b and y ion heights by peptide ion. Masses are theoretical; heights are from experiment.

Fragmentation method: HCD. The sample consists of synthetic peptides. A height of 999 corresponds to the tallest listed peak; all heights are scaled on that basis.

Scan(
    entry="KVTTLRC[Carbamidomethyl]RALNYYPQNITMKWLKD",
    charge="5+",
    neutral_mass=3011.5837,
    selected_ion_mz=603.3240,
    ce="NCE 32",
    peak_list=[(134.04, 180, "y1"), (228.17, 14, "b2"), (262.14, 319, "y2"), (272.18, 55, "b5^2+"), (375.22, 97, "y3"), (410.72, 42, "y6^2+"), (438.59, 28, "b11^3+"), (458.58, 42, "y11^3+"), (461.25, 125, "y7^2+"), (492.94, 388, "b12^3+"), (547.30, 555, "b13^3+"), (561.30, 222, "y4"), (574.81, 28, "y9^2+"), (579.65, 166, "b14^3+"), (622.33, 194, "b15^3+"), (657.38, 166, "b11^2+"), (660.35, 375, "b16^3+"), (687.37, 153, "y11^2+"), (689.40, 166, "y5"), (738.91, 680, "b12^2+"), (820.44, 999, "y6"), (868.97, 97, "b14^2+"), (880.13, 42, "b21^3+"), (921.49, 347, "y7"), (933.00, 236, "b15^2+"), (990.02, 125, "b16^2+"), (1148.61, 42, "y9")]
)

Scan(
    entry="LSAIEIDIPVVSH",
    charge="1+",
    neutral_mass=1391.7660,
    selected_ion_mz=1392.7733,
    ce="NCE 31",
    peak_list=[(156.08, 200, "y1"), (243.11, 360, "y2"), (272.16, 70, "b3"), (342.18, 200, "y3"), (385.24, 110, "b4"), (514.29, 170, "b5"), (538.30, 999, "y5"), (627.37, 80, "b6"), (651.38, 150, "y6"), (742.40, 340, "b7"), (766.41, 80, "y7"), (855.48, 60, "b8")]
)

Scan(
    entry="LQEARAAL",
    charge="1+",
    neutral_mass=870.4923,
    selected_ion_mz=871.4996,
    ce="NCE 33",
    peak_list=[(242.15, 240, "b2"), (371.19, 220, "b3"), (442.23, 100, "b4"), (501.31, 749, "y5"), (598.33, 430, "b5"), (630.36, 80, "y6"), (669.37, 120, "b6"), (740.40, 220, "b7"), (758.42, 999, "y7")]
)

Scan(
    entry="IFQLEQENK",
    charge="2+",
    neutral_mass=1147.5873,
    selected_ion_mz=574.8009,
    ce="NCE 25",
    peak_list=[(147.11, 50, "y1"), (261.16, 519, "b2"), (389.22, 380, "b3"), (390.20, 70, "y3"), (502.30, 80, "b4"), (518.26, 480, "y4"), (631.34, 40, "b5"), (647.30, 370, "y5"), (759.40, 20, "b6"), (760.38, 699, "y6"), (888.45, 999, "b7"), (1002.49, 10, "b8"), (1035.51, 290, "y8")]
)

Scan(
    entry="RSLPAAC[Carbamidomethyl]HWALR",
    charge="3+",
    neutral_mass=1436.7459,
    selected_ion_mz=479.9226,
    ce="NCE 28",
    peak_list=[(175.12, 170, "y1"), (227.64, 100, "b4^2+"), (263.16, 30, "b5^2+"), (288.20, 70, "y2"), (298.68, 80, "b6^2+"), (341.69, 470, "y5^2+"), (357.22, 170, "b3"), (359.24, 420, "y3"), (378.69, 10, "b7^2+"), (421.71, 220, "y6^2+"), (447.22, 310, "b8^2+"), (457.23, 90, "y7^2+"), (525.31, 330, "b5"), (540.26, 150, "b9^2+"), (541.27, 150, "y9^2+"), (545.32, 999, "y4"), (575.78, 200, "b10^2+"), (596.35, 519, "b6"), (597.81, 30, "y10^2+"), (632.32, 70, "b11^2+"), (641.33, 40, "y11^2+"), (682.38, 440, "y5"), (756.38, 509, "b7"), (842.41, 140, "y6"), (893.44, 80, "b8"), (913.45, 50, "y7"), (984.48, 20, "y8"), (1081.54, 30, "y9")]
)

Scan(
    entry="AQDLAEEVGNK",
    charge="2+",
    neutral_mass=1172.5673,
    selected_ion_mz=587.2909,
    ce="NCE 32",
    peak_list=[(147.11, 50, "y1"), (200.10, 699, "b2"), (261.16, 90, "y2"), (315.13, 669, "b3"), (318.18, 360, "y3"), (417.25, 280, "y4"), (428.21, 60, "b4"), (499.25, 30, "b5"), (546.29, 200, "y5"), (551.77, 20, "y10^2+"), (628.29, 10, "b6"), (675.33, 340, "y6"), (746.37, 699, "y7"), (757.34, 10, "b7"), (859.45, 290, "y8"), (974.48, 999, "y9")]
)

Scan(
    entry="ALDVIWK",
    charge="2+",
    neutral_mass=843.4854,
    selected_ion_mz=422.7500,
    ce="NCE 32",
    peak_list=[(147.11, 140, "y1"), (185.13, 280, "b2"), (273.18, 10, "y4^2+"), (300.16, 140, "b3"), (333.19, 999, "y2"), (399.22, 30, "b4"), (446.28, 250, "y3"), (545.34, 190, "y4"), (660.37, 729, "y5"), (773.46, 90, "y6")]
)